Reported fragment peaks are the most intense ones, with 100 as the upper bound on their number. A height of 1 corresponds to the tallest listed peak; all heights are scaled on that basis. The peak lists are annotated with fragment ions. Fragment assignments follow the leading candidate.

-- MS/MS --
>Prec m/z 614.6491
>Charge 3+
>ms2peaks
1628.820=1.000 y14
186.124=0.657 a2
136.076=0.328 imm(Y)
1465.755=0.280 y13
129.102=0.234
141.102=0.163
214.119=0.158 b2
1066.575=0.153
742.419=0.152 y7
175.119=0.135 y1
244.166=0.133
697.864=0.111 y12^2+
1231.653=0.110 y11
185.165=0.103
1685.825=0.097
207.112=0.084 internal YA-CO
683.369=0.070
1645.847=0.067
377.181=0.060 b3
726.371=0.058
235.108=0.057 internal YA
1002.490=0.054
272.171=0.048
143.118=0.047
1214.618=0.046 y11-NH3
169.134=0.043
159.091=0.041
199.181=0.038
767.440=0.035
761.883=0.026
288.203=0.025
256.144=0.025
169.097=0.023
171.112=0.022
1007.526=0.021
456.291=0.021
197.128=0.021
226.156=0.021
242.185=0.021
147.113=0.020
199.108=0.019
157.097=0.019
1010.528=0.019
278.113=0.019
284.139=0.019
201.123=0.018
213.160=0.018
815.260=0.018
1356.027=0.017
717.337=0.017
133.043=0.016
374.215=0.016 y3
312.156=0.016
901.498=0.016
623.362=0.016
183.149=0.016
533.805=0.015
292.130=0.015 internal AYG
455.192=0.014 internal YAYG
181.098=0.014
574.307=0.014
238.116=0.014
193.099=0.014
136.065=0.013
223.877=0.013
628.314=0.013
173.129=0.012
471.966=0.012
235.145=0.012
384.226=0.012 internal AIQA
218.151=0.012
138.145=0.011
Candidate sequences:
#1 [Carbamidomethyl]-GVYAYGFERPSAIQAR [0.40]
Precursor neutral mass: 1840.925 Da

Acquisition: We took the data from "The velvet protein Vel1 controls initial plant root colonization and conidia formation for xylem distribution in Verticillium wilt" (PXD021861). Origin (species): Verticillium dahliae JR2. The sample: strain: JR2; material: mycelium; medium: potato dextrose medium; time: 72 h growth; extract: GFP-Trap affinity pull-down. The protease here was trypsin. The instrument used was Q Exactive HF. Fragments with a clear isotope pattern were recalculated as singly charged ions.